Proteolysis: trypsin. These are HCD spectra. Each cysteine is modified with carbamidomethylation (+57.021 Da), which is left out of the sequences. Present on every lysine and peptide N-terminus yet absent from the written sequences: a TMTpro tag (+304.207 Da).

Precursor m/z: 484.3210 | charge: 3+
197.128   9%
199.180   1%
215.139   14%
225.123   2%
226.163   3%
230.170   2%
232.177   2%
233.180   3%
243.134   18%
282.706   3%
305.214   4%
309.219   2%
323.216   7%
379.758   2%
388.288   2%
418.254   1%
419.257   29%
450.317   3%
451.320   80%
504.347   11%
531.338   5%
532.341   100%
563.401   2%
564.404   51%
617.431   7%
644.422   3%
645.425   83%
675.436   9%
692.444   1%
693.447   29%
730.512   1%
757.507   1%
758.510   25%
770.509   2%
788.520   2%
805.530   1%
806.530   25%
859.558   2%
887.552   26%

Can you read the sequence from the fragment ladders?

Taking the precursor at m/z 484.3210 with its charge of 3+, we get a neutral mass of 1449.941 Da.

Reading from the C-terminal end, the y series starts at water plus a proton (19.018):
y1 451.320: +432.302 = K(+304.21)
y2 564.404: +113.084 = L/I
y3 693.447: +129.043 = E
y4 806.530: +113.083 = L/I
Between the last y ion and the whole peptide (MH+): 644.42 = a gap of unknown composition

b series, reading in from the N-terminus, initial value a proton (1.007):
b1 419.257: +418.250 = N with the terminal +304.21
b2 532.341: +113.084 = L/I
b3 645.425: +113.084 = L/I
b4 758.510: +113.085 = L/I
b5 887.552: +129.042 = E
Going from the last b ion to the whole peptide (MH+ minus water): 545.39 = possibly K(+304.21) + L/I

The spectrum is assigned to NLILELK, calculated mass 1449.942 Da. The ladders do not distinguish L from I.

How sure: 0.99
Explained peaks: {"y(1)": 451.32, "y(1)²⁺": 226.16, "y(2)": 564.40, "y(2)²⁺": 282.71, "y(3)": 693.45, "y(4)": 806.53, "b(1)": 419.26, "b(2)": 532.34, "b(3)": 645.43, "b(4)": 758.51, "b(5)": 887.55, "y(3)-H2O": 675.44, "y(4)-H2O": 788.52, "a(2)": 504.35, "a(3)": 617.43, "a(4)": 730.51, "a(5)": 859.56, "int. LE-CO": 215.14, "int. LE-H2O": 225.12, "int. LE": 243.13, "tag ion": 305.21}